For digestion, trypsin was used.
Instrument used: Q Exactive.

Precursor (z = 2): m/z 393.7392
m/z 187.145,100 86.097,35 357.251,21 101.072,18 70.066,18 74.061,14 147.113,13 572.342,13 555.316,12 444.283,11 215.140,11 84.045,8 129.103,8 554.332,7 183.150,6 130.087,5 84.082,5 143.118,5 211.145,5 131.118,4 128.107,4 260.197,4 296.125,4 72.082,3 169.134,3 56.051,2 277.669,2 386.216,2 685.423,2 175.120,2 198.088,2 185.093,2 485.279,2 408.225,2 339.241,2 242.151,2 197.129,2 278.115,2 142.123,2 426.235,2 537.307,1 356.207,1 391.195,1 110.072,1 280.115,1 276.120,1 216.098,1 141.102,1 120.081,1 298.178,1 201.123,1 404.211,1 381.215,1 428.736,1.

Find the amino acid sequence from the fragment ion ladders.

At charge 2+, a precursor m/z of 393.7392 gives a neutral mass of 785.464 Da.

y ions in order from the C-terminus, measured from water plus a proton (19.018):
y1 147.113: +128.095 = K
y2 260.197: +113.084 = L/I
y3 357.251: +97.054 = P
y4 444.283: +87.032 = S
y5 572.342: +128.059 = Q
y6 685.423: +113.081 = L/I
Interval from the last y ion to the full peptide (MH+): 101.05 = T

Peptide matched to the spectrum: TLQSPLK, computed mass 785.465 Da. The masses do not tell L from I, so that choice is not read from the ladders.

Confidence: 0.99
Labelled peaks: 70.066: P immonium | 74.061: a1 | 84.045: Q-NH3 immonium | 84.082: K-NH3 immonium | 86.097: L/I immonium | 101.072: Q immonium | 129.103: y1-H2O | 130.087: y1-NH3 | 147.113: y1 | 183.150: int(PL-CO) | 185.093: int(SP) | 187.145: a2 | 197.129: b2-H2O | 198.088: int(QS-H2O) | 211.145: int(PL) | 215.140: b2 | 216.098: int(QS) | 242.151: int(LQ) | 260.197: y2 | 277.669: y5-H2O(2+) | 298.178: int(SPL) | 339.241: y3-H2O | 357.251: y3 | 426.235: int(LQSP) | 444.283: y4 | 554.332: y5-H2O | 555.316: y5-NH3 | 572.342: y5 | 685.423: y6